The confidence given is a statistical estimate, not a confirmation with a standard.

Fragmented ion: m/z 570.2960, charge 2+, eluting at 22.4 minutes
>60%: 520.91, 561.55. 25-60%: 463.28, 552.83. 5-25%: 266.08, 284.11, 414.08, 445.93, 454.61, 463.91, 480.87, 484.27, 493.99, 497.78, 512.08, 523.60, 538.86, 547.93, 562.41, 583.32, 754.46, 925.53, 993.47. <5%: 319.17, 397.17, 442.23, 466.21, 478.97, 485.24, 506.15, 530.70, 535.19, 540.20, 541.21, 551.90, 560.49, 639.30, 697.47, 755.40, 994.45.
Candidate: VDGNGNVSIHK
Posterior probability: 99%
Modifications: none
Calculated monoisotopic mass: 1138.5731 Da
Intensity explained: 64%
Bond coverage: 9 of 10
Fragment matches: 561.55 = p-H2O++; 520.91 = y10++; 463.28 = y9++; 484.27 = y4+; 754.46 = y7+; 993.47 = b10+; 583.32 = y5+; 284.11 = y2+; 925.53 = y9+; 266.08 = y2-H2O+; 639.30 = b7-NH3+; 755.40 = y7+ iso1; 485.24 = y4+ iso1; 540.20 = b6-NH3+; 466.21 = y4-H2O+; 994.45 = b10+ iso1; 397.17 = y3+; 697.47 = y6+

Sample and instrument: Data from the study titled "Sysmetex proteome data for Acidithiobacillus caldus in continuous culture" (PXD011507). Taxon: Acidithiobacillus caldus. Recorded for this sample: strain: DSM 8584; genome: GCF_000175575.2; setting: axenic continuous culture, 38 °C; medium: Mackintosh basal salt medium with 5 mM potassium tetrathionate, pH 2.0. The protease used was trypsin. Which instrument and fragmentation? LTQ Orbitrap Elite and CID. Fragments were measured at unit resolution, so match them within 0.5 m/z.